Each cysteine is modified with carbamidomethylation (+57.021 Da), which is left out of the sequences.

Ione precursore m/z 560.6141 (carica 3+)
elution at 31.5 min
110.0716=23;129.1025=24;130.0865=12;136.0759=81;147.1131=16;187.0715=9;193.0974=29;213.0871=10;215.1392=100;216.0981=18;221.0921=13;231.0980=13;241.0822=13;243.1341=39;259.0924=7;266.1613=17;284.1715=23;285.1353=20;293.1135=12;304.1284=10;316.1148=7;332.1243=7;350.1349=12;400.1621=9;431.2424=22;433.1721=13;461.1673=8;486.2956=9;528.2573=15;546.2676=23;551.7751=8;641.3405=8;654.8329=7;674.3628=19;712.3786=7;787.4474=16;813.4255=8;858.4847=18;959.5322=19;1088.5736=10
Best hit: LEEGYETALKDFHK, almost certain, 99%
Modified residues: none
Calculated monoisotopic mass: 1678.8203 Da
Explained intensity: 88%
Bond coverage: 11 of 13
Measured neutral mass: 1678.820 Da
Stretches of unproven order: L1-E2, G4-Y5
Annotated peaks: imm H 110.0716, y1-H2O 129.1025, y1-NH3 130.0865, imm Y 136.0759, y1 147.1131, internal EG 187.0715, internal GY-CO 193.0974, internal ET-H2O 213.0871, a2 215.1392, internal GY 221.0921, internal ET 231.0980, internal EE-H2O 241.0822, b2 243.1341, internal EE 259.0924, y2-H2O 266.1613, y2 284.1715, internal FH 285.1353, internal YE 293.1135, internal EEG 316.1148, internal EGY-H2O 332.1243, internal EGY 350.1349, internal DFH 400.1621, y3 431.2424, y4-H2O 528.2573, y4 546.2676, y11 2+ 654.8329, y5 674.3628, y6 787.4474, y7 858.4847, y8 959.5322, y9 1088.5736

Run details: Fragmented by HCD. The sample consists of synthetic peptides.